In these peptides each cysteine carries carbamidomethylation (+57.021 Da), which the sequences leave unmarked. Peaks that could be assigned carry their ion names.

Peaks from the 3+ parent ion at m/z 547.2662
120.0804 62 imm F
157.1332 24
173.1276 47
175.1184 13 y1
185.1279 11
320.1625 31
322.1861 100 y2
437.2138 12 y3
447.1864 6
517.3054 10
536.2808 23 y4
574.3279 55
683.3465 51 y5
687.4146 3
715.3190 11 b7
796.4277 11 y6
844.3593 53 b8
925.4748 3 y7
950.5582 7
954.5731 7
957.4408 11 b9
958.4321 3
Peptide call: GGSREPMELFVDFR (prob. 99%)
Precursor error: -3.4 ppm | Explained intensity: 63% | Bonds covered: 7 of 13 | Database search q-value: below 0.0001 | Species: Pseudomonas putida | Order not fixed by the main ion series: G1-M7
Another precursor seems to contribute: ALLDAKAPGIIGAITGR/3 at m/z 546.33, with 185.1279 [b2]; 517.3054 [y5]; 574.3279 [y6]; 687.4146 [y7]; 950.5582 [b10]; 954.5731 [y10]

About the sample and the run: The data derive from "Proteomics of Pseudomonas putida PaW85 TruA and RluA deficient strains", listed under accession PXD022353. organism=Pseudomonas putida KT2440. Sample conditions: strain: PaW85 (KT2440 isogenic); material: whole cells; genotype: wild type; medium: M9 glucose + casamino acids; time: mid-log phase. The proteins had been digested by trypsin. MS instrument: LTQ Orbitrap XL.